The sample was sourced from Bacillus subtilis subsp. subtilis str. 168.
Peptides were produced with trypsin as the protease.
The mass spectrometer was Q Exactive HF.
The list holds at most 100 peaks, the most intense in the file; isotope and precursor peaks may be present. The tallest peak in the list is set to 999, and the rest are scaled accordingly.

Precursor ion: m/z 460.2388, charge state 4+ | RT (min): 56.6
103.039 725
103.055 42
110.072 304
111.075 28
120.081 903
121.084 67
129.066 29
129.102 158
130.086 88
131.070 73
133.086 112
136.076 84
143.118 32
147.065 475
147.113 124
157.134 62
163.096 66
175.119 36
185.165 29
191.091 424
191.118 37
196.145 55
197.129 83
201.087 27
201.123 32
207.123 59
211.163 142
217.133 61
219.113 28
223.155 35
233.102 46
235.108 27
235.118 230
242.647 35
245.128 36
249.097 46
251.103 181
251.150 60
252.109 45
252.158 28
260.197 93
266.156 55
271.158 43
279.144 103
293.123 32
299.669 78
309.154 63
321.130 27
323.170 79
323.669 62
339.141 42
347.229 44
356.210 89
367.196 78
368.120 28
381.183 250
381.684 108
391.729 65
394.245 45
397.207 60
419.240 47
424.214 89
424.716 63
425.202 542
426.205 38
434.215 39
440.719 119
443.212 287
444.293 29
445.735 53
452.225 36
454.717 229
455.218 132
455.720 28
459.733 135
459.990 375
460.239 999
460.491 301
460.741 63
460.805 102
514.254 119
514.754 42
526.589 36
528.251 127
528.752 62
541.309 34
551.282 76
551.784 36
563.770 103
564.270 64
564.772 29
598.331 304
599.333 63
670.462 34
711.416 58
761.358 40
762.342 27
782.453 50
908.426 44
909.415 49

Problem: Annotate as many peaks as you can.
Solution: 110.07 = imm H; 111.08 = imm H+i; 120.08 = imm F; 121.08 = imm F+i; 129.10 = y1-H2O; 130.09 = y1-NH3; 147.11 = y1; 197.13 = a2; 242.65 = y4(2+); 252.11 = internal-GGH; 260.20 = y2; 271.16 = y5(2+); 299.67 = y6(2+); 339.14 = internal-GGHS; 347.23 = y3; 356.21 = y7(2+); 368.12 = internal-HDD; 391.73 = y8(2+); 460.24 = parent(4+); 460.49 = parent(4+)+i; 460.74 = parent(4+)+2i; 541.31 = y5; 598.33 = y6; 599.33 = y6+i; 711.42 = y7; 762.34 = b7; 782.45 = y8; 909.42 = b8

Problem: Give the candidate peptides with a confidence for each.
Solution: (pyro)-QIGIHDDFFALGGHSLK (strong)

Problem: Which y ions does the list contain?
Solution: y1, y2, y3, y4, y5, y6, y7 and y8.

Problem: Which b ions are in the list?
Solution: b7 and b8.